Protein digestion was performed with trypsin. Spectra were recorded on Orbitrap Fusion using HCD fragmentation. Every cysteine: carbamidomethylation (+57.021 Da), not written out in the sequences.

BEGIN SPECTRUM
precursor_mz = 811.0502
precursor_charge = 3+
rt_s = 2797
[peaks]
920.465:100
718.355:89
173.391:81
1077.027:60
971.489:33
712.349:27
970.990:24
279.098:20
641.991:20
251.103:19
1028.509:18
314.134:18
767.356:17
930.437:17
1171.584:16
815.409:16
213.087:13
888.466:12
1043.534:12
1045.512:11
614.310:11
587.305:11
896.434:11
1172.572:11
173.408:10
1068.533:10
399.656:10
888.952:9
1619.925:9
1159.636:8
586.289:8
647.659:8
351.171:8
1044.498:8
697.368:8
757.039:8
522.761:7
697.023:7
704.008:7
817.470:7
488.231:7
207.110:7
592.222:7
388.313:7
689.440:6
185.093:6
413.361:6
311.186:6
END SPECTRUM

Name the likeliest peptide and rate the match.
YDPDTPLEESLGALDDLVHM[Oxidation]GK
P(correct): 99%
Other contenders: nothing close

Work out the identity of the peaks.
185.09 (int DP-CO), 213.09 (int DP), 251.10 (a2), 279.10 (b2), 314.13 (int PDT), 351.17 (y3), 488.23 (y4), 586.29 (y11 2+), 587.31 (y5), 592.22 (b5), 718.36 (y20 3+), 815.41 (y7), 888.47 (y17-CH4SO 2+), 920.47 (y17 2+), 930.44 (y8), 970.99 (y18 2+), 971.49 (y18 2+ isotope), 1028.51 (y19 2+), 1043.53 (y9), 1077.03 (y20 2+), 1171.58 (y11)